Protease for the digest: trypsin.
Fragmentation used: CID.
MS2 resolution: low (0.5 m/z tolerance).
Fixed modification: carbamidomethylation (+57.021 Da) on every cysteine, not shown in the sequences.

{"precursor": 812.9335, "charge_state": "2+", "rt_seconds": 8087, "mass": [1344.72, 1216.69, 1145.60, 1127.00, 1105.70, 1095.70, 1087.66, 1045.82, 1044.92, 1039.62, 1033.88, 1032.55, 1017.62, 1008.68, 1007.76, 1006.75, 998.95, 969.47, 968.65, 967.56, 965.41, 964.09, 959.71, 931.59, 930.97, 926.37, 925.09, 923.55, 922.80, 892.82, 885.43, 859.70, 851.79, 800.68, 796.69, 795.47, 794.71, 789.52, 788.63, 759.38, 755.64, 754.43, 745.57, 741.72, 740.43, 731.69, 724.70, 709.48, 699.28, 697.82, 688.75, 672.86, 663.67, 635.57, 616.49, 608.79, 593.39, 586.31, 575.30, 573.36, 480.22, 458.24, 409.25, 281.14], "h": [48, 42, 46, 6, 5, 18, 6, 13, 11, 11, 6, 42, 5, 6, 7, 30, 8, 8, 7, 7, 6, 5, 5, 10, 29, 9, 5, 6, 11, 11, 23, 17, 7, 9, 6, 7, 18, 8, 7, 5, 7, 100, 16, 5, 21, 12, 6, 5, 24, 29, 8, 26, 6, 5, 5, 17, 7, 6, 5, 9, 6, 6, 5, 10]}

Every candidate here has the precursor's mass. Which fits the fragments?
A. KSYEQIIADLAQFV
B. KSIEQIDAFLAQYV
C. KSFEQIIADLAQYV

B, namely KSIEQIDAFLAQYV. Matched b and y ions stand at 2 for A, 19 for B and 13 for C.

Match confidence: very high, 99%
Fragment assignments: {"y2": 281.14, "y3": 409.25, "b4": 458.24, "y4": 480.22, "b10++": 573.36, "y5-H2O": 575.30, "b5": 586.31, "y5": 593.39, "b11++": 608.79, "b12++": 672.86, "b6": 699.28, "y6": 740.43, "b13++": 754.43, "b8": 885.43, "y8": 926.37, "b9": 1032.55, "y9": 1039.62, "b10": 1145.60, "b11": 1216.69, "b12": 1344.72}